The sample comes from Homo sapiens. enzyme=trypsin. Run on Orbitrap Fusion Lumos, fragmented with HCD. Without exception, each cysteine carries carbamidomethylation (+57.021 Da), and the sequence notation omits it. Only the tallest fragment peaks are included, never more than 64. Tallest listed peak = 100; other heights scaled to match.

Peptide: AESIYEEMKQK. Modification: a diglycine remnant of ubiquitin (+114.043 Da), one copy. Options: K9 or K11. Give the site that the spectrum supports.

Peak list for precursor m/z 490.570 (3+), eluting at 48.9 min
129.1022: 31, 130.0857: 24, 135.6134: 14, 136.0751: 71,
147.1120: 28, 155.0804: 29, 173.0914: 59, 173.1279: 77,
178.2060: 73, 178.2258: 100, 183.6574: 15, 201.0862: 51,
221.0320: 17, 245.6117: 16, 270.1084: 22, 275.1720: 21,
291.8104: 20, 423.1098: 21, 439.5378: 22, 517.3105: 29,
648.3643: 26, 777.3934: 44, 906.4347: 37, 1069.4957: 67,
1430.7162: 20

A modification at K9 accounts for y1 at 147.1120 and y2 at 275.1720, whereas one at K11 does not. The site turns out to be K9: AESIYEEMK[GG]QK.

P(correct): 0.99
Explained peaks:
mz,ion
147.1120,y1 +K
275.1720,y2 +Q
517.3105,y3 +K[GG]
777.3934,y5 +EM
906.4347,y6 +E
1069.4957,y7 +Y
201.0862,b2 +AE
129.1022,y1-H2O
130.0857,y1-NH3
270.1084,b3-H2O
173.0914,a2
136.0751,imm. Y